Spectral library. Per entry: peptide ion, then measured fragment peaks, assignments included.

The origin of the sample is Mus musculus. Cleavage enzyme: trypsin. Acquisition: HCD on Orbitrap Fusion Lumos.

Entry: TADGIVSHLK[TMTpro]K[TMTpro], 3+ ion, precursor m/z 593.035
productMz=1464.840; h=3,
productMz=1448.876; h=4,
productMz=1163.746; h=17,
productMz=1162.741; h=12,
productMz=1064.675; h=16,
productMz=1063.674; h=14,
productMz=1062.673; h=3,
productMz=1028.567; h=9,
productMz=1027.562; h=7,
productMz=977.644; h=8,
productMz=976.641; h=7,
productMz=894.469; h=4; annotation=b9,
productMz=883.622; h=6; annotation=y2,
productMz=840.584; h=10,
productMz=839.583; h=8,
productMz=810.985; h=23,
productMz=810.484; h=14,
productMz=809.480; h=4,
productMz=803.004; h=19; annotation=y9 2+,
productMz=801.977; h=4,
productMz=781.383; h=5; annotation=b8,
productMz=770.486; h=3; annotation=int SHLK[TMTpro],
productMz=763.375; h=3; annotation=b8-H2O,
productMz=745.490; h=12; annotation=y8 2+,
productMz=727.501; h=8,
productMz=726.498; h=7,
productMz=725.420; h=18,
productMz=724.417; h=10,
productMz=716.982; h=6; annotation=y7 2+,
productMz=708.412; h=3,
productMz=667.428; h=6,
productMz=666.926; h=4,
productMz=663.889; h=5; annotation=b10 2+,
productMz=660.438; h=70; annotation=y6 2+,
productMz=659.937; h=5,
productMz=637.399; h=4,
productMz=610.903; h=100; annotation=y5 2+,
productMz=610.394; h=32,
productMz=609.390; h=22,
productMz=601.898; h=5; annotation=y5-H2O 2+,
productMz=587.030; h=4; annotation=precursor-H2O 3+,
productMz=582.376; h=4,
productMz=575.218; h=7,
productMz=567.387; h=47; annotation=y4 2+,
productMz=559.350; h=8; annotation=y10 3+,
productMz=548.301; h=4,
productMz=538.353; h=51,
productMz=535.672; h=11; annotation=y9 3+,
productMz=532.842; h=4,
productMz=498.857; h=61; annotation=y3 2+,
productMz=498.358; h=4,
productMz=497.329; h=13; annotation=y8 3+,
productMz=460.190; h=5,
productMz=459.188; h=3,
productMz=458.225; h=10; annotation=b5,
productMz=451.320; h=62; annotation=y1,
productMz=442.315; h=49; annotation=y2 2+,
productMz=441.815; h=5,
productMz=440.627; h=11,
productMz=440.215; h=12; annotation=b5-H2O,
productMz=430.230; h=26; annotation=a5,
productMz=418.996; h=4,
productMz=412.219; h=7,
productMz=407.604; h=13,
productMz=392.146; h=5,
productMz=388.288; h=8,
productMz=378.594; h=15,
productMz=374.135; h=8,
productMz=369.178; h=4,
productMz=357.177; h=3; annotation=int ADGI,
productMz=355.070; h=35,
productMz=345.141; h=32; annotation=b4,
productMz=338.183; h=4; annotation=int SHL,
productMz=327.130; h=9; annotation=b4-H2O,
productMz=324.167; h=4; annotation=int VSH,
productMz=312.119; h=19,
productMz=305.215; h=10; annotation=intact tag,
productMz=299.062; h=8,
productMz=288.119; h=11; annotation=b3,
productMz=286.141; h=8; annotation=int DGI,
productMz=285.010; h=14,
productMz=284.125; h=5,
productMz=277.119; h=4,
productMz=263.103; h=10,
productMz=259.108; h=6,
productMz=258.145; h=6,
productMz=244.093; h=4; annotation=int ADG,
productMz=241.155; h=4,
productMz=239.095; h=9,
productMz=231.113; h=7,
productMz=230.170; h=18,
productMz=225.098; h=6; annotation=int SH,
productMz=183.077; h=11,
productMz=178.264; h=5,
productMz=173.092; h=23; annotation=b2,
productMz=155.082; h=5; annotation=b2-H2O,
productMz=145.097; h=30; annotation=a2,
productMz=120.081; h=45,
productMz=110.071; h=5; annotation=Imm-H,
productMz=102.055; h=7
Confidence in the match: 0.99